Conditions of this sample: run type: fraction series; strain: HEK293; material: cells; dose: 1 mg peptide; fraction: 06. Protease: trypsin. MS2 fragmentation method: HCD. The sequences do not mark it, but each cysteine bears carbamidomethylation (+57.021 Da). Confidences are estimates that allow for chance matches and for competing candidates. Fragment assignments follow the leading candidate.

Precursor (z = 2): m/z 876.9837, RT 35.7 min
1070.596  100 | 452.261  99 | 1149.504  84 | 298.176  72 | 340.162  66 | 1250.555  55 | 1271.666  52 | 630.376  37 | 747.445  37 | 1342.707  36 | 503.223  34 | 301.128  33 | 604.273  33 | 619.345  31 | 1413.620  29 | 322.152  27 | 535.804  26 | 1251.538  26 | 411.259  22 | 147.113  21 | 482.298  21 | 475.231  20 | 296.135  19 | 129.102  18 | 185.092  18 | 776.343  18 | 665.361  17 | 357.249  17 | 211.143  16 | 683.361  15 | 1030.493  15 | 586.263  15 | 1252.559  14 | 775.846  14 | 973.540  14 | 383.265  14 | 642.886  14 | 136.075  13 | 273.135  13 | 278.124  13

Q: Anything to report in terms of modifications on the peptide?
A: Yes, the following: deamidation on Q11.

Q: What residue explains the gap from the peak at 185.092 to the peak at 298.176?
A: Taking the difference yields 113.084, in agreement with leucine or isoleucine (L/I), residue mass 113.084.

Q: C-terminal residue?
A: K = lysine.

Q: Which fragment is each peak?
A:
ion	m/z
y1	147.113
y4	452.261
y7	747.445
y9	973.540
y10	1070.596
y10++	535.804
y13	1271.666
y14	1342.707
b2	185.092
b3	298.176
b4	411.259
b5	482.298
b8	683.361
y1-H2O	129.102
b8-H2O	665.361
a4	383.265
PL internal	211.143
PPQ(deam)PVV internal	619.345

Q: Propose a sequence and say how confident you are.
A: SPLLAGGSPPQ(deam)PVVPAHK
How sure: very strong

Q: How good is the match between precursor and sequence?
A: Taking 876.9858 as the calculated m/z, the error equals -2.4 ppm.

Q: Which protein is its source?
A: Nucleoporin NUP35 (NUP35, Q8NFH5), residues 66 to 83.

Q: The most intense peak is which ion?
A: Peak at m/z 1070.596, assigned y10: the last 10 residues (PPQPVVPAHK), charge 1+.